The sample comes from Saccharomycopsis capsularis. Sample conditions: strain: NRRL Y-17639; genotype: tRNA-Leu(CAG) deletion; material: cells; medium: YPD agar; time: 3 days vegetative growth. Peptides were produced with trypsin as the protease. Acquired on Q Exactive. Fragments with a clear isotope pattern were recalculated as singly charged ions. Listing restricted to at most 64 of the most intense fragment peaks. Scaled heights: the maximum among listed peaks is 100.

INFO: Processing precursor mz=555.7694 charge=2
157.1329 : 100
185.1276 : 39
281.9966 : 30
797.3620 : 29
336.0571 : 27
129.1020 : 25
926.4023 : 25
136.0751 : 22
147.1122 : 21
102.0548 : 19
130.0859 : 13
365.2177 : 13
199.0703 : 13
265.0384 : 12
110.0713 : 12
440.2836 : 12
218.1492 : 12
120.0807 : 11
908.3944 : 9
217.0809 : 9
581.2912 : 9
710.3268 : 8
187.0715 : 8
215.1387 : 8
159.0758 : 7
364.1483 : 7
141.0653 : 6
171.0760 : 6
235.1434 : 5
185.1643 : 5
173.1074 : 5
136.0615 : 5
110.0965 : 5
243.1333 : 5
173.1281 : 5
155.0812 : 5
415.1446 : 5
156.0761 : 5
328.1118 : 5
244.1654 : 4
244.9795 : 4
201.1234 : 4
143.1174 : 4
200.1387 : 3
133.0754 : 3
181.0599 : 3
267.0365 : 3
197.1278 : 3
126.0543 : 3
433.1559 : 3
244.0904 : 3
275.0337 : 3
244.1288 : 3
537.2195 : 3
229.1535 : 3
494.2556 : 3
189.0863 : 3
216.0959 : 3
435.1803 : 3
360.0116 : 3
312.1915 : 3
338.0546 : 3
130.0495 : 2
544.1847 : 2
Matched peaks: {"y1": 147.1122, "y2": 218.1492, "y3": 365.2177, "y4": 494.2556, "y5": 581.2912, "y6": 710.3268, "y7": 797.3620, "y8": 926.4023, "b2": 185.1276, "y1-H2O": 129.1020, "y1-NH3": 130.0859, "y2-H2O": 200.1387, "y2-NH3": 201.1234, "y8-H2O": 908.3944, "a2": 157.1329, "internal ES-CO": 189.0863, "internal ES-H2O": 199.0703, "internal LE-CO": 215.1387, "internal ES": 217.0809, "internal LE": 243.1333, "internal SEF": 364.1483, "internal ESES": 433.1559, "immonium E": 102.0548, "immonium F": 120.0807}
Interpretation: ALESESEFAK (confident)
Elemental formula: C48H75N11O19
Monoisotopic mass: 1109.5241 Da
Mass error: +0.2 ppm
Share of listed intensity explained: 61%
Precursor neutral mass: 1109.524 Da
Termini: one end was not made by the enzyme